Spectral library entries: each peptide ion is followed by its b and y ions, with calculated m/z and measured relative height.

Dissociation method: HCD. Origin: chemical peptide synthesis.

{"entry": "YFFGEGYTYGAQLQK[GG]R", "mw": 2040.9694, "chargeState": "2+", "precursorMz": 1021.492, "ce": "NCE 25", "productMz": [175.119,311.139,417.257,458.207,515.229,545.315,644.271,658.399,699.860,701.293,764.381,786.458,792.892,864.356,866.426,914.517,939.960,965.404,1077.580,1178.628,1341.691,1384.584,1398.712,1527.755,1584.776,1731.845], "rel_int": [20,34,21,6,10,25,15,24,5,10,5,29,29,15,89,100,15,16,65,83,27,6,56,13,17,6], "label": ["y1","b2","y2","b3","b4","y3","b5","y4","y11(2+)","b6","y12(2+)","y5","y13(2+)","b7","y14(2+)","y7","y15(2+)","b8","y8","y9","y10","b12","y11","y12","y13","y14"]}

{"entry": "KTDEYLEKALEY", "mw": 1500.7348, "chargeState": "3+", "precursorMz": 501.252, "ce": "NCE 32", "productMz": [182.081,345.177,474.219,495.245,539.774,596.316,623.340,637.283,750.367,752.383,865.467,879.409,1007.504,1078.542], "rel_int": [100,9,19,4,17,7,9,41,18,17,4,26,5,5], "label": ["y1","b3","b4","y4","b9(2+)","b10(2+)","y5","b5","b6","y6","y7","b7","b8","b9"]}

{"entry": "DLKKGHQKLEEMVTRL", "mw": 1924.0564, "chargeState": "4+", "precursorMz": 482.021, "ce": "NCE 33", "productMz": [132.102,229.118,244.663,288.203,310.183,340.198,357.213,389.251,393.228,404.227,436.242,468.275,479.922,480.926,488.319,523.624,524.817,542.330,559.816,566.322,589.338,604.017,619.360,623.845,653.859,679.389,719.380,720.885,748.402,784.932,807.447,877.445,990.529], "rel_int": [20,11,7,6,4,9,3,100,3,3,9,5,7,1,100,6,6,3,2,22,11,2,29,2,27,2,12,4,10,3,2,3,2], "label": ["y1","b2","y4(2+)","y2","y5(2+)","b6(2+)","b3","y3","b10(3+)","b7(2+)","b11(3+)","b8(2+)","b12(3+)","y12(3+)","y4","y13(3+)","b9(2+)","b5","y9(2+)","y14(3+)","b10(2+)","y15(3+)","y5","y10(2+)","b11(2+)","b6","b12(2+)","y12(2+)","y6","y13(2+)","b7","y7","y8"]}

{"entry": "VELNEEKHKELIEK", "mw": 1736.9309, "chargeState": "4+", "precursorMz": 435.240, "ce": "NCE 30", "productMz": [147.113,229.118,276.155,342.202,380.234,389.239,448.764,466.253,502.324,503.947,512.811,531.282,546.961,577.332,631.366,641.854,675.357,698.875,755.417,759.461,896.520], "rel_int": [44,44,29,3,10,14,17,7,13,65,3,1,7,2,19,6,3,100,15,11,9], "label": ["y1","b2","y2","b3","y6(2+)","y3","y7(2+)","y11(3+)","y4","y12(3+)","y8(2+)","b13(3+)","y13(3+)","y9(2+)","y5","y10(2+)","b11(2+)","y11(2+)","y12(2+)","y6","y7"]}

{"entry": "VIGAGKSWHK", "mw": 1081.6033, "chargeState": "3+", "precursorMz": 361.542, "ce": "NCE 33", "productMz": [147.113,213.160,279.145,284.172,343.193,371.703,407.222,435.733,470.251,492.275,557.283,685.378,742.399,813.437,870.458], "rel_int": [67,15,6,81,10,49,37,81,27,8,100,19,80,10,41], "label": ["y1","b2","y4(2+)","y2","y5(2+)","y6(2+)","y7(2+)","y8(2+)","y3","y9(2+)","y4","y5","y6","y7","y8"]}

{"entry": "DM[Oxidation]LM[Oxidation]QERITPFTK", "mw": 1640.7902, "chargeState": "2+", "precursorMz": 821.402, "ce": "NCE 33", "productMz": [147.113,248.160,263.070,376.154,395.229,468.699,492.282,525.241,575.765,593.329,633.829,690.371,706.413,763.889,862.515,936.391,991.557,1119.616,1150.523,1266.651], "rel_int": [36,82,44,15,12,4,100,3,4,14,5,11,5,10,15,3,14,20,34,27], "label": ["y1","y2","b2","b3","y3","b7(2+)","y4","b8(2+)","b9(2+)","y5","y10(2+)","y11(2+)","y6","y12(2+)","y7","b7","y8","y9","b9","y10"]}

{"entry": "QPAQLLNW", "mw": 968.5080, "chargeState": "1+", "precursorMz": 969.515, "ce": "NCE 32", "productMz": [297.156,319.140,425.214,538.298,651.382,765.425], "rel_int": [100,17,17,23,19,29], "label": ["b3","y2","b4","b5","b6","b7"]}

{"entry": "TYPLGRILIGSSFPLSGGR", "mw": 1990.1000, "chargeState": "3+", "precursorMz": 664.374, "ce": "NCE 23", "productMz": [265.118,289.162,293.669,367.203,376.194,457.777,482.746,489.278,514.319,539.288,586.331,629.861,703.396,733.399,758.933,815.475,820.431,864.002,914.546,964.485,1027.630,1077.569,1258.715,1405.784], "rel_int": [20,1,15,4,2,2,1,2,2,2,38,1,2,5,5,3,4,100,3,7,2,2,1,2], "label": ["b2","y3","y6(2+)","y7(2+)","y4","b8(2+)","y10(2+)","y5","b9(2+)","y11(2+)","y6","b12(2+)","b13(2+)","y7","y15(2+)","y16(2+)","y8","y17(2+)","b8","y10","b9","y11","b12","b13"]}

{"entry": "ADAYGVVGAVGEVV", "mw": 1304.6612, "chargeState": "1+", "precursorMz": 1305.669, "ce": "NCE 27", "productMz": [187.071,258.108,403.219,421.172,478.193,502.287,577.262,630.346,676.330,729.414,733.352,804.389,903.457,960.479,1048.567,1089.521,1188.589], "rel_int": [3,3,4,3,12,10,84,15,54,19,41,100,45,13,3,29,11], "label": ["b2","b3","y4","b4","b5","y5","b6","y7","b7","y8","b8","b9","b10","b11","y11","b12","b13"]}